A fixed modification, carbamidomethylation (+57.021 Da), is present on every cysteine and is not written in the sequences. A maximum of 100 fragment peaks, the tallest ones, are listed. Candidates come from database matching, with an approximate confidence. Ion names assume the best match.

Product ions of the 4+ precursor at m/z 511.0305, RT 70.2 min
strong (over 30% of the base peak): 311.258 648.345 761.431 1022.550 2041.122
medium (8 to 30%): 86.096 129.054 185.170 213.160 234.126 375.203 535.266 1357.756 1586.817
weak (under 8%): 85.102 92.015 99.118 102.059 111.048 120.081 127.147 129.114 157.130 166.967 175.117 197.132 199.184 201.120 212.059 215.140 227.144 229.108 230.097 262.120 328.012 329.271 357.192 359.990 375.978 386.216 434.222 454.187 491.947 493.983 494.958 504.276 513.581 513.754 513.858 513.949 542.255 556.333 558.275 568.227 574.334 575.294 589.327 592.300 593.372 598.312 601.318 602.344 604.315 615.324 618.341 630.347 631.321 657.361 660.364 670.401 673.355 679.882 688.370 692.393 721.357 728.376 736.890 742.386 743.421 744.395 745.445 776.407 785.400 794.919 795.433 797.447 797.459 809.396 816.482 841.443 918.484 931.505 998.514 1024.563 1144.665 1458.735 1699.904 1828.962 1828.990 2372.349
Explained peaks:
y6	745.45
y7	816.48
y8	931.51
y10	1144.67
y13	1357.76
y14++	736.89
y15	1586.82
y16	1699.90
y17	1828.96
b2	213.16
y14-NH3++	728.38
y15-NH3++	785.40
y16-H2O++	841.44
b12-H2O++	604.32
imm. L/I	86.10
imm. R	129.11
Best match: IVELNDGGVGRDASELLRK
Posterior probability: 0.45
Alternative assignments: IVEINDGGVGRDASELLRK, 0.45
The I/L forms fit the peaks equally well.

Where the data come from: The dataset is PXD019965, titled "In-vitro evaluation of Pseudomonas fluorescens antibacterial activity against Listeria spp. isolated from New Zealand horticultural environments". Sample organism: Pseudomonas fluorescens. Experimental condition: material: cells; medium: BHI broth; time: 24 h growth; extract: whole-cell lysate, tryptic digest. Peptides were produced with trypsin as the protease. Instrument used: TripleTOF 6600.